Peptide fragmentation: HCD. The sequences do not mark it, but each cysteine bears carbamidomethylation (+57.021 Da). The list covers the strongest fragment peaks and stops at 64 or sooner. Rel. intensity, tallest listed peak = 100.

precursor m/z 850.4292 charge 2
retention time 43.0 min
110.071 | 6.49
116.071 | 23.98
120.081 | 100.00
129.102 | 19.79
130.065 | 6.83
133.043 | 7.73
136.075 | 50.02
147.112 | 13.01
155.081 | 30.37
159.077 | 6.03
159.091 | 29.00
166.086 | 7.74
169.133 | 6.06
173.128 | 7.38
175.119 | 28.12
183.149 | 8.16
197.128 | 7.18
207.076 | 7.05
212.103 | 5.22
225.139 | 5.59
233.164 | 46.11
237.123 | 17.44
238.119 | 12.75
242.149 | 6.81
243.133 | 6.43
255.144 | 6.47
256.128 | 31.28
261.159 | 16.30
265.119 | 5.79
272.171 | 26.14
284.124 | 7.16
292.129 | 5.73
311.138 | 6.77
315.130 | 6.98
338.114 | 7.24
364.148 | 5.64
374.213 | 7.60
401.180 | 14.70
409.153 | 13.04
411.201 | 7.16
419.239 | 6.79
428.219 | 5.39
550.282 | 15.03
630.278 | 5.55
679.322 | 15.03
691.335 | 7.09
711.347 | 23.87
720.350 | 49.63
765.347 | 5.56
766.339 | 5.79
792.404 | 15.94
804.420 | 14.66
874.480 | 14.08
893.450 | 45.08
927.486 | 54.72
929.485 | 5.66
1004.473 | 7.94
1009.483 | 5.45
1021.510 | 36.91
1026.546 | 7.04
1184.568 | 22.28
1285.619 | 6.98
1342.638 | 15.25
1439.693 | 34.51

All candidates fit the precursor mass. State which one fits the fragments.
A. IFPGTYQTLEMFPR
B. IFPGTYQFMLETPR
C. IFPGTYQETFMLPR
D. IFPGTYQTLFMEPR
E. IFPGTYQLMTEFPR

Answer: A
Totals of matched b and y ions: 14 for A, 10 for B, 10 for C, 12 for D and 11 for E.

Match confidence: secure, 99%
Interpreted peaks:
F immonium	120.08
Y immonium	136.08
int. PG	155.08
int. GT	159.08
y1+	175.12
a2+	233.16
int. TY-CO	237.12
int. PGT-H2O	238.12
int. LE	243.13
y2-NH3+	255.14
int. PGT	256.13
b2+	261.16
int. TY	265.12
y2+	272.17
int. YQ	292.13
y3+	419.24
y4+	550.28
y5+	679.32
y12-H2O++	711.35
y12++	720.35
y6+	792.40
y7+	893.45
y8+	1021.51
y9+	1184.57
y10+	1285.62
y11+	1342.64
y12+	1439.69